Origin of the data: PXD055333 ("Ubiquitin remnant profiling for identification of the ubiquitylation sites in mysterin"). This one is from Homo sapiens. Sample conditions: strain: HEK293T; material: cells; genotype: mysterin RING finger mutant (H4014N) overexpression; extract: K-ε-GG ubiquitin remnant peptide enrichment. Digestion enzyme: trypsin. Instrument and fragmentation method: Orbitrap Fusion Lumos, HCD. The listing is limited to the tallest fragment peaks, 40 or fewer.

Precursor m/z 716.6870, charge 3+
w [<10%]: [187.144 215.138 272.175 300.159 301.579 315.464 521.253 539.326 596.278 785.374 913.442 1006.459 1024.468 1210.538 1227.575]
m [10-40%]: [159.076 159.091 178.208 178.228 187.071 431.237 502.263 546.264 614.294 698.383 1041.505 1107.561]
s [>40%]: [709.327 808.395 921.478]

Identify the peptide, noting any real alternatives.
DALEK(gg)NQQWLVYDQQR
Estimated confidence: high

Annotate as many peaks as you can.
431.237 y3 +QQR, 546.264 y4 +D, 709.327 y5 +Y, 808.395 y6 +V, 921.478 y7 +L, 1107.561 y8 +W, 187.071 b2 +DA, 300.159 b3 +L, 785.374 b6 +EK(gg)N, 913.442 b7 +Q, 1041.505 b8 +Q, 521.253 b8^2, 1227.575 b9 +W, 614.294 b9^2, 1024.468 b8-17, 1210.538 b9-17, 159.076 a2, 159.091 W immonium

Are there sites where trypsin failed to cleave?
No.

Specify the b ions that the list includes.
b2, b3, b6, b7, b8 and b9.

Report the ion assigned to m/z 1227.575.
What appears at m/z 1227.575 is b9, namely the first 9 residues (DALEKNQQW), charge 1+.